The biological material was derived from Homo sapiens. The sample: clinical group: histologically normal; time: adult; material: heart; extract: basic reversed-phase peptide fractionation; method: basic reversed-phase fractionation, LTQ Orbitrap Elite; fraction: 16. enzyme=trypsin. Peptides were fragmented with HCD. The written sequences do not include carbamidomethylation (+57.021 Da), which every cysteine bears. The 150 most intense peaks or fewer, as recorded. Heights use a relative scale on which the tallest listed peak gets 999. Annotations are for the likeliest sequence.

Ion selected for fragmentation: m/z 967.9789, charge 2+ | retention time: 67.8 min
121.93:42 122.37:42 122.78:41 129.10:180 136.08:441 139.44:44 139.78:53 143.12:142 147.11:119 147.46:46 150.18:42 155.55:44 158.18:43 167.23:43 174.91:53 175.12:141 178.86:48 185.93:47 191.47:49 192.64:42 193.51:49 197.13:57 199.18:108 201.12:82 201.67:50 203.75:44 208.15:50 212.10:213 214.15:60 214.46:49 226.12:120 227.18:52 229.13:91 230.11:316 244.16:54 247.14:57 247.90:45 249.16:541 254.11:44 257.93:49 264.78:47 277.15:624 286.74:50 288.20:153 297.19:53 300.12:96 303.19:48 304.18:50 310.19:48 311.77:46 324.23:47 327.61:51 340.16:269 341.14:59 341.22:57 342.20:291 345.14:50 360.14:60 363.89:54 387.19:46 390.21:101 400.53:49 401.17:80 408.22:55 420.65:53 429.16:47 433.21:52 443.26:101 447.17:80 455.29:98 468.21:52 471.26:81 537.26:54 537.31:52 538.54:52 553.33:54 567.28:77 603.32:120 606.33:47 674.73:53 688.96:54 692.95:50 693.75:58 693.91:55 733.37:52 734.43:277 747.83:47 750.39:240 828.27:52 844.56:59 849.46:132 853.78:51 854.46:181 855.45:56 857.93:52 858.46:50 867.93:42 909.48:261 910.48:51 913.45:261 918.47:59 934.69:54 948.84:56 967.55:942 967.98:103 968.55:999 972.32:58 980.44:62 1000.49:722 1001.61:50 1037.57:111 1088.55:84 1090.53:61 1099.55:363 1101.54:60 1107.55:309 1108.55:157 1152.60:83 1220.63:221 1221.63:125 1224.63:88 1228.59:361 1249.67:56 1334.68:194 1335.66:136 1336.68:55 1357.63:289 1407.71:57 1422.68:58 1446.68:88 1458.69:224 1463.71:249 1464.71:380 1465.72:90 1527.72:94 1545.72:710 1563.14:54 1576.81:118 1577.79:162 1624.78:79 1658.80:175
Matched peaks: 175.12 y1 +R, 390.21 y3 +QS, 603.32 y5 +NV, 750.39 y6 +F, 913.45 y7 +Y, 1000.49 y8 +S, 1099.55 y9 +V, 1228.59 y10 +E, 1357.63 y11 +E, 1458.69 y12 +T, 1545.72 y13 +S, 1658.80 y14 +I, 277.15 b2 +YL, 1446.68 b12, 733.37 y6-NH3, 249.16 a2, 967.98 p^2, 199.18 int(LI-CO), 201.12 int(IS), 227.18 int(LI), 360.14 int(TEE), 447.17 int(STEE), 136.08 immonium Y
Top hit: YLISTEEVSYFNVQSR
Estimated probability: 99%
Runners-up: none
Molecular formula: C87H131N21O29 | Monoisotopic mass: 1933.9422 Da | Intensity explained: 33% | Protein: Titin (TTN, Q8WZ42) | Location: 4211-4226 | Neutral mass: 1933.943 Da | Order taken from the database: Y1-L2, Q14-S15